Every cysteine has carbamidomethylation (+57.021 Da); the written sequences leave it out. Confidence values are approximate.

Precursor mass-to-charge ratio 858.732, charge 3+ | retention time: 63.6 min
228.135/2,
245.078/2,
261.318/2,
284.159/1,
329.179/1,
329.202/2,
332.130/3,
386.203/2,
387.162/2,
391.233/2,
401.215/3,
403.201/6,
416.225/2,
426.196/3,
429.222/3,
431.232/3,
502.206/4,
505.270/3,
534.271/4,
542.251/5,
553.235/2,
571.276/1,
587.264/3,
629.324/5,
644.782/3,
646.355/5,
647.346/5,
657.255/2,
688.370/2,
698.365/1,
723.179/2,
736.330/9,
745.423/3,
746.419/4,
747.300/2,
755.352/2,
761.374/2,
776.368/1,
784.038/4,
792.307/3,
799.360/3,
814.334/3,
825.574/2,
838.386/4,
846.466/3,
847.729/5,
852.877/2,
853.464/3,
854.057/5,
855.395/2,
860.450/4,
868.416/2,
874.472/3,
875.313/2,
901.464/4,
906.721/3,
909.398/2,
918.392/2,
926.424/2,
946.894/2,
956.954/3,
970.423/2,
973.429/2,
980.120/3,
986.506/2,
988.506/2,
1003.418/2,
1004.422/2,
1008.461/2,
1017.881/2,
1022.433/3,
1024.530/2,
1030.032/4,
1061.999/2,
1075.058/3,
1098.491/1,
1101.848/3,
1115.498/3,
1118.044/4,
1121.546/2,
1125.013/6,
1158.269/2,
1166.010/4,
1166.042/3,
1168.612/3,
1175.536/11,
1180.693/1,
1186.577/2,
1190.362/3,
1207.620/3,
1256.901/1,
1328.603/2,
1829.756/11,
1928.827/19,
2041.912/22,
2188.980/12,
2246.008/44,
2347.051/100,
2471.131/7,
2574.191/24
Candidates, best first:
* NITGFIVENDPSNGISMNEEEHK (0.99)
Modified residues: none
Formula: C108H168N30O41S
Theoretical neutral mass: 2573.1704 Da
Matched intensity: 56%
Backbone bonds with an ion: 12 of 22
Measured neutral mass: 2573.174 Da
Identified fragments:
b2: 228.135
b3: 329.179
b4: 386.203
y8²⁺: 502.206
y4: 542.251
y10²⁺: 587.264
b6-NH3: 629.324
b6: 646.355
y13²⁺: 736.330
b7: 745.423
a8: 846.466
b8: 874.472
b9: 988.506
y8: 1003.418
y9-H2O: 1098.491
y16: 1829.756
y17: 1928.827
y18: 2041.912
y19: 2188.980
y20: 2246.008
y21: 2347.051
precursor: 2574.191

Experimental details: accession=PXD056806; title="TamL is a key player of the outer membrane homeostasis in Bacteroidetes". Sample: Flavobacterium johnsoniae. Recorded for this sample: medium: CYE medium. enzyme=trypsin. The mass spectrometer used for acquisition was timsTOF Pro.